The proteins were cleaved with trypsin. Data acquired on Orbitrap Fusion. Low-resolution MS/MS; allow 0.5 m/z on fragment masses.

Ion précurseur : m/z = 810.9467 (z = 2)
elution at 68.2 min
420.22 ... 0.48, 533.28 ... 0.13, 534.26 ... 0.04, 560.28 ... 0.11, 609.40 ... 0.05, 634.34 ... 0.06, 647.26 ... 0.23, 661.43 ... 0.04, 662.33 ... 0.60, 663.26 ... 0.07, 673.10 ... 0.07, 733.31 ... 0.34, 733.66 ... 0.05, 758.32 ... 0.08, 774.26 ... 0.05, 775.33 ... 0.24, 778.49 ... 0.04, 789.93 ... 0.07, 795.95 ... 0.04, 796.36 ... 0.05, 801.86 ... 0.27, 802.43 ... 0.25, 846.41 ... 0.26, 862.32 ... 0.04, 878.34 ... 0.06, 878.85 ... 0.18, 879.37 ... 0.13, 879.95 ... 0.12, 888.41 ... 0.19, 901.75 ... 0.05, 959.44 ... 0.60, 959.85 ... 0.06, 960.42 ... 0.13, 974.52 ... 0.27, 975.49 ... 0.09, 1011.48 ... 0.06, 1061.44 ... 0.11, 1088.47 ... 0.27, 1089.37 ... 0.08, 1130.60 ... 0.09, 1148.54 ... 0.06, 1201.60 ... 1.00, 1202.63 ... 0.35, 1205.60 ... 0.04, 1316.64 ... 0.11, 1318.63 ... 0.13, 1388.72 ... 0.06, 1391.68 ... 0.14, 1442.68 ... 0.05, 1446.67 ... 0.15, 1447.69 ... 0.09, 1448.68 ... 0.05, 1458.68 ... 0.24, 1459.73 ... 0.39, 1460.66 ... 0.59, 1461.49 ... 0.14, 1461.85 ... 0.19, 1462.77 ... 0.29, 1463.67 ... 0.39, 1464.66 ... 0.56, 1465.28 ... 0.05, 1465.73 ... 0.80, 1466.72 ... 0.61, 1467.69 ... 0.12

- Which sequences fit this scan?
  (+304.21)-DLEALQSSGLQR
Chance of being right: 0.99

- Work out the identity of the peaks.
  420.22 (b1); 533.28 (b2); 534.26 (b2 M+1); 560.28 (y5); 634.34 (a3); 647.26 (y6); 662.33 (b3); 663.26 (b3 M+1); 733.31 (b4); 758.32 (y7-NH3); 775.33 (y7); 801.86 (parent-H2O++); 846.41 (b5); 888.41 (y8); 959.44 (y9); 974.52 (b6); 975.49 (b6 M+1); 1061.44 (b7); 1088.47 (y10); 1089.37 (y10 M+1); 1130.60 (b8-H2O); 1148.54 (b8); 1201.60 (y11); 1202.63 (y11 M+1); 1205.60 (b9); 1318.63 (b10); 1446.67 (b11); 1447.69 (b11 M+1)

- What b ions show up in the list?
  b1, b2, b3, b4, b5, b6, b7, b8, b9, b10 and b11.

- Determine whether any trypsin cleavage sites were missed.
  No.